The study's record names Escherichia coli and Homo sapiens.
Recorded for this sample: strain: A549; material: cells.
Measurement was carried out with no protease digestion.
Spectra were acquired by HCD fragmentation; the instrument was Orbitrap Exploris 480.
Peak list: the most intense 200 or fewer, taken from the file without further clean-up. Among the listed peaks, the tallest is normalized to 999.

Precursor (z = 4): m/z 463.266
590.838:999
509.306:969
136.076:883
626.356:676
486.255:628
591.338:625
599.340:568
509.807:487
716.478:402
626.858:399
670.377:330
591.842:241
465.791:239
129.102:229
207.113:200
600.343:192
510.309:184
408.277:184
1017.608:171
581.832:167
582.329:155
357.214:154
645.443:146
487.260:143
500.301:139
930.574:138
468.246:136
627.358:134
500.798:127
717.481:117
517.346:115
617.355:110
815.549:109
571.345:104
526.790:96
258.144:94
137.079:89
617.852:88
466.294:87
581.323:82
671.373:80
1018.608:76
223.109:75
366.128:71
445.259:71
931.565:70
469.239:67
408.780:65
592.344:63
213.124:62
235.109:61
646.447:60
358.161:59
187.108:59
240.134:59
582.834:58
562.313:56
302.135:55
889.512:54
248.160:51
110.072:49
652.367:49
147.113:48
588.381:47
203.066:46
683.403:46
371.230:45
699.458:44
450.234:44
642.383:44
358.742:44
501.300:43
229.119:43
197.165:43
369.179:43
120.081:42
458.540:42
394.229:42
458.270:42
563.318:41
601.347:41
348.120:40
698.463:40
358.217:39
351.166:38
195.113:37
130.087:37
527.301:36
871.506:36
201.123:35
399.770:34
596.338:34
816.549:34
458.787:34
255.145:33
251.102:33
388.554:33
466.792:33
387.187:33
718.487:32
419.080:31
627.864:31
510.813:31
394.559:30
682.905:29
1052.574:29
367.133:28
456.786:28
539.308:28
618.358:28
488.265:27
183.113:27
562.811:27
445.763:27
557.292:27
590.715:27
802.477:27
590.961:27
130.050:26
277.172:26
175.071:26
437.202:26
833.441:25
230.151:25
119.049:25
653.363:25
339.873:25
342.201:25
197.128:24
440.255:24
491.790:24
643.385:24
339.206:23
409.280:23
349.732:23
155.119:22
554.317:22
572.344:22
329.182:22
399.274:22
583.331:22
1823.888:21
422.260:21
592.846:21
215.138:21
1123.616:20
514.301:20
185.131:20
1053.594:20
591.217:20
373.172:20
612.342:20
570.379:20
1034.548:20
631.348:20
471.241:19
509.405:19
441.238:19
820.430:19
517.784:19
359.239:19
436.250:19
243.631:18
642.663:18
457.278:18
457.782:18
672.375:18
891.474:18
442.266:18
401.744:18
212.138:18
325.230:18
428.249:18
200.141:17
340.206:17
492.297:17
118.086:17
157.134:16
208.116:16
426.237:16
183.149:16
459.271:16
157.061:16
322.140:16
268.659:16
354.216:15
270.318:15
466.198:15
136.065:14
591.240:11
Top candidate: KEVEIAYSDVAKRLTK
How sure: very high
Not ruled out: none found
Mods: none
Elemental formula: C82H140N22O26
Calculated mass: 1849.0309 Da
Explained intensity: 76%
Protein match: Chloride intracellular channel protein 4 (CLIC4, Q9Y696)
Taxon: Homo sapiens
Precursor neutral mass: 1849.035 Da
Fragment ions:
| m/z | ion |
|---|---|
| 590.838 | y10^2 |
| 509.306 | y9^2 |
| 136.076 | Y immonium |
| 626.356 | y11^2 |
| 486.255 | b4 |
| 599.340 | b5 |
| 509.807 | y9^2 13C |
| 716.478 | y6 |
| 626.858 | y11^2 13C |
| 670.377 | b6 |
| 465.791 | y8^2 |
| 129.102 | y1-H2O |
| 207.113 | int(AY-CO) |
| 600.343 | b5 13C |
| 510.309 | y9^2 13C2 |
| 408.277 | y7^2 |
| 1017.608 | y9 |
| 581.832 | y10-H2O^2 |
| 582.329 | y10-H2O^2 13C |
| 357.214 | b3 |
| 645.443 | y5 |
| 487.260 | b4 13C |
| 500.301 | y9-H2O^2 |
| 930.574 | y8 |
| 468.246 | b4-H2O |
| 627.358 | y11^2 13C2 |
| 717.481 | y6 13C |
| 517.346 | y4 |
| 617.355 | y11-H2O^2 |
| 815.549 | y7 |
| 571.345 | a5 |
| 258.144 | b2 |
| 137.079 | Y immonium 13C |
| 617.852 | y11-H2O^2 13C |
| 466.294 | y8^2 13C |
| 1018.608 | y9 13C |
| 223.109 | int(YS-CO) |
| 366.128 | int(YSD) |
| 408.780 | y7^2 13C |
| 235.109 | int(AY) |
| 646.447 | y5 13C |
| 358.161 | int(EVE) |
| 240.134 | b2-H2O |
| 582.834 | y10-H2O^2 13C2 |
| 302.135 | int(SDV) |
| 248.160 | y2 |
| 652.367 | b6-H2O |
| 147.113 | y1 |
| 203.066 | int(SD) |
| 683.403 | y12^2 13C |
| 699.458 | y6-NH3 |
| 642.383 | a6 |
| 358.742 | y6^2 |
| 229.119 | int(EV) |
| 394.229 | y10^3 |
| 601.347 | b5 13C2 |
| 348.120 | int(YSD-H2O) |
| 698.463 | y6-H2O |
| 358.217 | b3 13C |
| 130.087 | y1-NH3 |
| 201.123 | int(EV-CO) |
| 816.549 | y7 13C |
| 251.102 | int(YS) |
| 466.792 | y8^2 13C2 |
| 718.487 | y6 13C2 |
| 627.864 | y11^2 13C3 |
| 510.813 | y9^2 13C3 |
| 394.559 | y10^3 13C |
| 682.905 | y12^2 |
| 367.133 | int(YSD) 13C |
| 456.786 | y8-H2O^2 |
| 618.358 | y11-H2O^2 13C2 |
| 488.265 | b4 13C2 |
| 175.071 | int(SD-CO) |
| 833.441 | b7 |
| 230.151 | a2 |
| 339.873 | y9^3 |
| 342.201 | int(VEI) |
| 197.128 | int(LT-H2O) |
| 643.385 | a6 13C |
| 339.206 | b3-H2O |
| 409.280 | y7^2 13C2 |
| 572.344 | a5 13C |
| 399.274 | y7-H2O^2 |
| 583.331 | y10-H2O^2 13C3 |
| 215.138 | int(LT) |
| 373.172 | int(SDVA) |
| 243.631 | b4^2 |
| 457.278 | y8-NH3^2 |
| 457.782 | y8-NH3^2 13C |
| 200.141 | int(AK) |
| 340.206 | y9^3 13C |
| 208.116 | int(AY-CO) 13C |
| 322.140 | int(AYS) |